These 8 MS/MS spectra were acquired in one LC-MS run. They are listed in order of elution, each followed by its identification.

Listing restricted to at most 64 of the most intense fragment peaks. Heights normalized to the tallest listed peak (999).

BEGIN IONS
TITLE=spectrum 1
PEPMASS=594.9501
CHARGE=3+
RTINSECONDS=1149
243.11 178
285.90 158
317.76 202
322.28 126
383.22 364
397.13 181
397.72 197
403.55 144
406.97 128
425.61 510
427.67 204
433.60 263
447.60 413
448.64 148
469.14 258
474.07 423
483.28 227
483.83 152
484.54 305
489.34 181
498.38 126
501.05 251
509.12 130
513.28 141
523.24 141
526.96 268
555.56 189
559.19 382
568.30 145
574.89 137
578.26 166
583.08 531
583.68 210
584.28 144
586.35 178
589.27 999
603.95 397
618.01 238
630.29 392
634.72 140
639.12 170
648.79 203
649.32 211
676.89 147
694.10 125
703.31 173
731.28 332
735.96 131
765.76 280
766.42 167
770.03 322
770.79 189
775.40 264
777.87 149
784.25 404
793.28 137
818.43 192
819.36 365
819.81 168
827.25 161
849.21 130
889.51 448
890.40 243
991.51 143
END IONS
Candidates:
- DTSGHGTHTASTAAGNAVK (0.99)
Calculated monoisotopic mass: 1781.8293 Da
Error: -0.4 ppm
Observed mass: 1781.828 Da
Assignments: 559.19 [y6] | 630.29 [y7] | 731.28 [y8] | 818.43 [y9] | 889.51 [y10] | 784.25 [y17^2] | 793.28 [b8] | 397.13 [b8^2] | 447.60 [b9^2] | 483.28 [b10^2] | 526.96 [b11^2] | 676.89 [b15^2] | 819.36 [b18^2] | 603.95 [b13-H2O^2] | 589.27 [parent-H2O^3] | 890.40 [y10 13C]

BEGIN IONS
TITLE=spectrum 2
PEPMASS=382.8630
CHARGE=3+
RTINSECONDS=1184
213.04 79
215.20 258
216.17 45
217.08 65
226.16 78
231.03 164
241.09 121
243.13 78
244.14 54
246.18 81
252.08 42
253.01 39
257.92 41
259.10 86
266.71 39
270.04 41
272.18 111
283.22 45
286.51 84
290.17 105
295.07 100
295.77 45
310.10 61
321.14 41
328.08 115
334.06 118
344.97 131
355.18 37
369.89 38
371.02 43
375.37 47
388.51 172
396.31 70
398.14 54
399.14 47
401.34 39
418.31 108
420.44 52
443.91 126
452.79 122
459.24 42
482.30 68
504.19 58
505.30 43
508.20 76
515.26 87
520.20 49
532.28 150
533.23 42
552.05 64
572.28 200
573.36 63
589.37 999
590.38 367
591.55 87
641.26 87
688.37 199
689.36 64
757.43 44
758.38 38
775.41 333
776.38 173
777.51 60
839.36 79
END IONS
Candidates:
- LEESVGNKDR (0.99)
Calculated monoisotopic mass: 1145.5677 Da
Error: -0.4 ppm
Observed mass: 1145.567 Da
Assignments: 290.17 [y2] | 418.31 [y3] | 532.28 [y4] | 589.37 [y5] | 295.07 [y5^2] | 688.37 [y6] | 344.97 [y6^2] | 775.41 [y7] | 388.51 [y7^2] | 452.79 [y8^2] | 243.13 [b2] | 459.24 [b4] | 272.18 [y2-H2O] | 515.26 [y4-NH3] | 572.28 [y5-NH3] | 757.43 [y7-H2O] | 443.91 [y8-H2O^2] | 215.20 [a2] | 533.23 [y4 13C] | 573.36 [y5-NH3 13C] | 590.38 [y5 13C] | 689.36 [y6 13C] | 776.38 [y7 13C]

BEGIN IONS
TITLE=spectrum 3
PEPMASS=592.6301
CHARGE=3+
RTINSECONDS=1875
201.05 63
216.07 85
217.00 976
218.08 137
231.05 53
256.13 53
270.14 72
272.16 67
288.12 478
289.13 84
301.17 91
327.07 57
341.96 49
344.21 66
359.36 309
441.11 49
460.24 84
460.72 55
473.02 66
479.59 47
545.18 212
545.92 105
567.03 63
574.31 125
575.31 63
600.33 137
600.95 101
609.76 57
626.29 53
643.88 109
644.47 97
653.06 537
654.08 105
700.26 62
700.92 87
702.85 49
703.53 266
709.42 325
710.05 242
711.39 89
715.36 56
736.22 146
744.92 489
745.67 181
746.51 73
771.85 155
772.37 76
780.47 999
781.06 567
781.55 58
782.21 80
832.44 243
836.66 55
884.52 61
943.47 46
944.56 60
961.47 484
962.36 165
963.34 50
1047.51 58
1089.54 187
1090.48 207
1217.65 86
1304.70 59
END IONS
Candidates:
- SEAALSQKEEENTALR (0.99)
Calculated monoisotopic mass: 1774.8697 Da
Error: -0.7 ppm
Observed mass: 1774.868 Da
Assignments: 359.36 [y3] | 460.24 [y4] | 574.31 [y5] | 703.53 [y6] | 832.44 [y7] | 961.47 [y8] | 1089.54 [y9] | 545.18 [y9^2] | 1217.65 [y10] | 1304.70 [y11] | 653.06 [y11^2] | 780.47 [y14^2] | 217.00 [b2] | 944.56 [b9] | 943.47 [y8-H2O] | 600.33 [y10-H2O^2] | 643.88 [y11-H2O^2] | 288.12 [y2 or b3] | 709.42 [y12^2 or b13^2] | 744.92 [y13^2 or b14^2] | 771.85 [y14-NH3^2 or y14-H2O^2] | 575.31 [y5 13C] | 962.36 [y8 13C]

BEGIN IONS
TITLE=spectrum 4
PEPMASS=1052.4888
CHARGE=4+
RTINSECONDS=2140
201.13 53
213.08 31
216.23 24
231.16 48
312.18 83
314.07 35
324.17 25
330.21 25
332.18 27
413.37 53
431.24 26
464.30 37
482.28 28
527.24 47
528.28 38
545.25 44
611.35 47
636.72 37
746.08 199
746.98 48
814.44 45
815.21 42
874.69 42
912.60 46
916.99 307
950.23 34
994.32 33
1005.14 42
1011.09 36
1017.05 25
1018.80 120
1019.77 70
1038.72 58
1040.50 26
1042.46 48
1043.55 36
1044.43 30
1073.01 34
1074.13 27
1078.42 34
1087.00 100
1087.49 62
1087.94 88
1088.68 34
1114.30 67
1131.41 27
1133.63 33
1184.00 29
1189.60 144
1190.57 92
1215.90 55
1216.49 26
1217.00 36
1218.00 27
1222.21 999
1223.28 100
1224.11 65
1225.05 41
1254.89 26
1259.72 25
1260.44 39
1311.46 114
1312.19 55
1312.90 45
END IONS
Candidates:
- VTETNPPETADTTTKPEEETAAEHHPPTVTETETASTEK (0.90)
Calculated monoisotopic mass: 4205.9248 Da
Error: +0.3 ppm
Observed mass: 4205.926 Da
Assignments: 464.30 [y4] | 746.08 [y14^2] | 1018.80 [y19^2] | 1133.63 [y21^2] | 916.99 [y25^3] | 201.13 [b2] | 330.21 [b3] | 431.24 [b4] | 545.25 [b5] | 1040.50 [b10] | 1222.21 [b23^2] | 312.18 [b3-H2O] | 527.24 [b5-H2O] | 1311.46 [y24^2 or b37^3]

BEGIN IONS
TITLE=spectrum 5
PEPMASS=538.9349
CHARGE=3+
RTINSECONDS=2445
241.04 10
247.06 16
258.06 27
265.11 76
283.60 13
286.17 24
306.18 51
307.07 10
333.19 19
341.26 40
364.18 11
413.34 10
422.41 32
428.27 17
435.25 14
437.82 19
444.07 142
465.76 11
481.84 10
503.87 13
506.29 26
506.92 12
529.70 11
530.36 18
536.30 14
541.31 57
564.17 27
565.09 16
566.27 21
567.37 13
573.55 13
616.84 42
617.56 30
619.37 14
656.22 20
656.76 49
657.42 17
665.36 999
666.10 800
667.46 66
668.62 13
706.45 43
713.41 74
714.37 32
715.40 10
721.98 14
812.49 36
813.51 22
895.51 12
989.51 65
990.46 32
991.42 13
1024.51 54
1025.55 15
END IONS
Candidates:
- DGLPSRPGAVTEEMR (0.99)
Calculated monoisotopic mass: 1613.7832 Da
Error: -0.2 ppm
Observed mass: 1613.783 Da
Assignments: 306.18 [y2] | 665.36 [y5] | 989.51 [y9] | 616.84 [y11^2] | 444.07 [y12^3] | 286.17 [b3] | 706.45 [b7-NH3] | 990.46 [y9 13C]

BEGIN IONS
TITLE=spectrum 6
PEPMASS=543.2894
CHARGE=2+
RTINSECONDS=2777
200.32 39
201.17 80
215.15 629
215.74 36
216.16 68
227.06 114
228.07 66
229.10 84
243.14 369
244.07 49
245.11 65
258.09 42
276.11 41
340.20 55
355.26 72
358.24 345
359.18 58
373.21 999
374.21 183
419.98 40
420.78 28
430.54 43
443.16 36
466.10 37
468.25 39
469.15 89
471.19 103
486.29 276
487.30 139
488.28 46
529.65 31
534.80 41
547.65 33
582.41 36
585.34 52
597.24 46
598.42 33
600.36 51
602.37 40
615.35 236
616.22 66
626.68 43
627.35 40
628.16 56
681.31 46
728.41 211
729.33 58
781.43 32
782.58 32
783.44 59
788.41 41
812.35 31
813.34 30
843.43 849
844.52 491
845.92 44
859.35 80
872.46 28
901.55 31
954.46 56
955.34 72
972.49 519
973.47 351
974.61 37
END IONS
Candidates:
- IEDIELPEK (0.99)
Calculated monoisotopic mass: 1084.5652 Da
Error: -0.9 ppm
Observed mass: 1084.564 Da
Assignments: 276.11 [y2] | 373.21 [y3] | 486.29 [y4] | 615.35 [y5] | 728.41 [y6] | 843.43 [y7] | 972.49 [y8] | 243.14 [b2] | 358.24 [b3] | 471.19 [b4] | 600.36 [b5] | 355.26 [y3-H2O] | 468.25 [y4-H2O] | 597.24 [y5-H2O] | 954.46 [y8-H2O] | 340.20 [b3-H2O] | 215.15 [a2] | 359.18 [b3 13C] | 374.21 [y3 13C] | 616.22 [y5 13C] | 729.33 [y6 13C] | 844.52 [y7 13C] | 973.47 [y8 13C]

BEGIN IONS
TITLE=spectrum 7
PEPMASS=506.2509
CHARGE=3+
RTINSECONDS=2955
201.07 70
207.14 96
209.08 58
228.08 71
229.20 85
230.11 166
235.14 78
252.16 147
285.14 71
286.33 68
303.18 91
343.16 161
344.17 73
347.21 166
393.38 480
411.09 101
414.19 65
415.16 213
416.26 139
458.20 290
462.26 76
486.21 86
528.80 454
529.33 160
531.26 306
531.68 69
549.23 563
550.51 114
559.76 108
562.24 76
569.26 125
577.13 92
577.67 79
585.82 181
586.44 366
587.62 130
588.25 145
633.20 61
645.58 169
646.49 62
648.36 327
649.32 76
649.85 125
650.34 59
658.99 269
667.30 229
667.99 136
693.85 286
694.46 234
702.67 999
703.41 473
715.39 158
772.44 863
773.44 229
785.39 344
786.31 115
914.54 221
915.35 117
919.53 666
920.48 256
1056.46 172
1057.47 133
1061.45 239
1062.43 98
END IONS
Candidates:
- INDIFEHVSDATR (0.99)
Calculated monoisotopic mass: 1515.7318 Da
Error: -0.6 ppm
Observed mass: 1515.731 Da
Assignments: 347.21 [y3] | 462.26 [y4] | 549.23 [y5] | 648.36 [y6] | 785.39 [y7] | 393.38 [y7^2] | 914.54 [y8] | 458.20 [y8^2] | 1061.45 [y9] | 531.26 [y9^2] | 588.25 [y10^2] | 645.58 [y11^2] | 702.67 [y12^2] | 228.08 [b2] | 343.16 [b3] | 585.82 [b10^2] | 649.32 [y6 13C] | 786.31 [y7 13C] | 915.35 [y8 13C] | 1062.43 [y9 13C]

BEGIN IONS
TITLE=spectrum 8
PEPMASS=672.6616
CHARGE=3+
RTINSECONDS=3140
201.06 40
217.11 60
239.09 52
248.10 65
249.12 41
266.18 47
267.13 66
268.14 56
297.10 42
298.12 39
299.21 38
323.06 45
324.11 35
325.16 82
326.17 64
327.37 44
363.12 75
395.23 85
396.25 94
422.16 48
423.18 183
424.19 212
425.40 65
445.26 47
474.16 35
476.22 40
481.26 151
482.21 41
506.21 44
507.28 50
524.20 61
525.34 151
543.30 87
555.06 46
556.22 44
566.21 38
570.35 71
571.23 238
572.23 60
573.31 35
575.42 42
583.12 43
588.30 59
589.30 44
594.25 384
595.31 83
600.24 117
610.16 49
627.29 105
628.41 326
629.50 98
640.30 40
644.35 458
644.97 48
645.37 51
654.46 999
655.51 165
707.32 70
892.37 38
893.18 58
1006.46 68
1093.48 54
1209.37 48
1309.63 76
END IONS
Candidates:
- THGANIITDSNGDMLLDTK (0.99)
Calculated monoisotopic mass: 2014.9630 Da
Error: +0.0 ppm
Observed mass: 2014.963 Da
Assignments: 248.10 [y2] | 363.12 [y3] | 476.22 [y4] | 892.37 [y8] | 1006.46 [y9] | 1093.48 [y10] | 1309.63 [y12] | 239.09 [b2] | 481.26 [b5] | 594.25 [b6] | 707.32 [b7] | 571.23 [y5-H2O] | 482.21 [b5 13C] | 572.23 [y5-H2O 13C] | 595.31 [b6 13C]

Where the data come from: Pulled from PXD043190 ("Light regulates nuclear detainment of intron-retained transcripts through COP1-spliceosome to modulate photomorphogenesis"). This one is from Arabidopsis thaliana. Sample conditions: genotype: DCS6 overexpression (YFP tag); treatment: immunoprecipitation bait DCS6 (YFP tag). The proteins had been digested by trypsin. Note that the data were acquired on Orbitrap Fusion with HCD fragmentation. Low-resolution MS/MS; allow 0.5 m/z on fragment masses.